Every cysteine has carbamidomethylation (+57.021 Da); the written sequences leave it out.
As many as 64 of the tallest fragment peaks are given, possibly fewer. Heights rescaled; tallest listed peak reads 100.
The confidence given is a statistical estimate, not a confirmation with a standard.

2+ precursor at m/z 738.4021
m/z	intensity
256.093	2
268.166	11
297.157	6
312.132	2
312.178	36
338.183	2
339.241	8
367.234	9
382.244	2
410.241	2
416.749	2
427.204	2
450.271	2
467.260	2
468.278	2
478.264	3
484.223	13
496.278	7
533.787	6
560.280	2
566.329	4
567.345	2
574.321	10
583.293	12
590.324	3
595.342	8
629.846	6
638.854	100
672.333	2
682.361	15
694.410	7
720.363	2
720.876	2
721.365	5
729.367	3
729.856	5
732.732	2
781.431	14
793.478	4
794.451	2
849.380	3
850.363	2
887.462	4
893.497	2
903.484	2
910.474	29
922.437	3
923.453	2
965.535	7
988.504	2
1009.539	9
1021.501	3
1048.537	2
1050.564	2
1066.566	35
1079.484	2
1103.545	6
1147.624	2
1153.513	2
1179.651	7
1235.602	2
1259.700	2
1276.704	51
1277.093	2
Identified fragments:
- y2 +HR, 312.178
- y3 +D, 427.204
- y4 +G, 484.223
- y5 +V, 583.293
- y6 +V, 682.361
- y7 +V, 781.431
- y8 +E, 910.474
- y9 +V, 1009.539
- y10 +G, 1066.566
- y10^2, 533.787
- y11 +L, 1179.651
- y11^2, 590.324
- y12 +P, 1276.704
- y12^2, 638.854
- b3 +AQP, 297.157
- b4 +L, 410.241
- b5 +G, 467.260
- b6 +V, 566.329
- b8 +EV, 794.451
- b9 +V, 893.497
- y9-H2O^2, 496.278
- y10-H2O, 1048.537
- y12-H2O^2, 629.846
- a4, 382.244
- internal PLG, 268.166
- internal PLGV, 367.234
- internal PLGVEV, 595.342
Plausible peptides:
1. AQPLGVEVVVGDHR (confidence 99%)
PTMs: none
Chemical formula: C64H106N20O20
Bonds covered: 11 of 13
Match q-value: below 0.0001
Neutral mass: 1474.790 Da
Stretches of unproven order: A1-Q2, H13-R14

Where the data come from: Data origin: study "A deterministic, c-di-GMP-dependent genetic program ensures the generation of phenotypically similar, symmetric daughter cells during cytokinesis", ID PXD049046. Source species: Myxococcus xanthus. The study asks how the diguanylate cyclase DmxA is recruited to the cell division site in Myxococcus xanthus and how its cytokinesis-timed c-di-GMP burst yields phenotypically similar daughter cells. Proximity labelling with miniTurbo-tagged baits (DmxA, FtsK) versus an sfGFP-miniTurbo control was used in cephalexin-treated cells to find divisome partners. Digested with trypsin. Acquired on Orbitrap Exploris 480 with HCD.